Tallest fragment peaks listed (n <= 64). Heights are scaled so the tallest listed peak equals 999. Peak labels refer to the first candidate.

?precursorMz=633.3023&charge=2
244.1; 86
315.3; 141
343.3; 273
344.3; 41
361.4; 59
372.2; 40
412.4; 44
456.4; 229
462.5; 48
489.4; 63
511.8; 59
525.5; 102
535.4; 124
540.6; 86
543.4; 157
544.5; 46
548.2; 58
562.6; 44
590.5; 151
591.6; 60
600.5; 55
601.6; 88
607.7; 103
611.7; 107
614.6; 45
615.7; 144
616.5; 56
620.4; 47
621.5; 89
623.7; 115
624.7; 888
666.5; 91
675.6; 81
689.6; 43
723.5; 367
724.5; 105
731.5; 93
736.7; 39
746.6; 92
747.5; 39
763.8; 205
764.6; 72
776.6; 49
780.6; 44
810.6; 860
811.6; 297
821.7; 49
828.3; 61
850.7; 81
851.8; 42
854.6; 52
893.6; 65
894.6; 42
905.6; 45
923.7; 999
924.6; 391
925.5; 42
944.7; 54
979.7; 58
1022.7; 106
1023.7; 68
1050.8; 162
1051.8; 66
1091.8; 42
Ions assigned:
535.4,y4
666.5,y5 +M
723.5,y6 +G
810.6,y7 +S
923.7,y8 +I
462.5,y8++
1022.7,y9 +V
540.6,y10++ +G
244.1,b3 +DAG
343.3,b4 +V
456.4,b5 +I
543.4,b6 +S
600.5,b7 +G
731.5,b8 +M
944.7,b10 +NV
1091.8,b11 +M[Oxidation]
905.6,y8-H2O
315.3,a4
624.7,precursor-H2O++
544.5,b6 iso1
724.5,y6 iso1
811.6,y7 iso1
924.6,y8 iso1
1023.7,y9 iso1
Matches:
* DAGVISGMNVM[Oxidation]R	0.98
Modifications: oxidation on M11 | Precursor mass error: -0.3 ppm | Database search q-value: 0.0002 | Protein: Uncharacterized protein (SELMODRAFT_187834, D8RBE2) | Protein positions: 162-173 | Organism: Selaginella moellendorffii | Stretches of unproven order: D1-A2, N9-V10

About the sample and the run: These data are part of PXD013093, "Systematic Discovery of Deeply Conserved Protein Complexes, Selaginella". Sampled organism(s): Selaginella moellendorffii. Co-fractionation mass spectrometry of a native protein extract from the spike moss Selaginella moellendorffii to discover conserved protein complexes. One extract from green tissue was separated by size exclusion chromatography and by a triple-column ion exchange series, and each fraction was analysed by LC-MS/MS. Recorded for this sample: run type: fraction series; material: green tissue; extract: native protein extract, size exclusion chromatography; fraction: SEC fraction 23. Protease: trypsin. Spectrometer: Orbitrap Fusion Lumos. Fragment tolerance: 0.5 m/z.